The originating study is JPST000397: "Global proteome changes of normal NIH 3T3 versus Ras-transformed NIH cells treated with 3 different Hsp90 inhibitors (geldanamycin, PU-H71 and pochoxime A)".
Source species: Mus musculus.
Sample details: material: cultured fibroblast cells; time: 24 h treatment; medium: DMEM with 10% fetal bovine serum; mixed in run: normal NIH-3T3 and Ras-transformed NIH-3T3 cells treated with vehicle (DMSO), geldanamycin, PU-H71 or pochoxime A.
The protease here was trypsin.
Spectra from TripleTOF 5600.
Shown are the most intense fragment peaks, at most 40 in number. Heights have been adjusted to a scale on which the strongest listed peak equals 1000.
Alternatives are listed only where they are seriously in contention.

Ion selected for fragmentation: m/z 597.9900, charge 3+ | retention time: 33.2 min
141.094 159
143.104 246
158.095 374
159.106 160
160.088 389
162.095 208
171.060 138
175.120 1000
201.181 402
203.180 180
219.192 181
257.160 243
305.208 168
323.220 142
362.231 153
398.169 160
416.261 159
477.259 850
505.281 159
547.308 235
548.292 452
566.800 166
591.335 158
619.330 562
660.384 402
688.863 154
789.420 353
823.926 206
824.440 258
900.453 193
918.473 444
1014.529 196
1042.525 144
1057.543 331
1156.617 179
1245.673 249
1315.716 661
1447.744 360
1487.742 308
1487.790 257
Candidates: {"(+304.21)-GDAAVREELMAAVR": "99%"}
Mods: an iTRAQ 8-plex tag on the N-terminus
Calculated monoisotopic mass: 1790.9616 Da
Precursor error: -7.5 ppm
Share of listed intensity explained: 64%
Backbone bonds with an ion: 11 of 13
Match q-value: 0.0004
From protein: 26S proteasome non-ATPase regulatory subunit 6 (Psmd6, Q99JI4)
Position in protein: 33-46
Species: Mus musculus
Observed mass: 1790.948 Da
Fragment assignments: y1 = 175.120, b2 = 477.259, y12 = 1315.716, b4 = 619.330, b3 = 548.292, y8 = 918.473, y6 = 660.384, y1-NH3 = 158.095, b11 = 1447.744, y7 = 789.420, y9-NH3 = 1057.543, b9 = 1245.673, y2-NH3 = 257.160, y5 = 547.308, y8-H2O = 900.453, y10-NH3 = 1156.617, b8²⁺ = 566.800, y4 = 416.261, b10²⁺ = 688.863, b1 = 362.231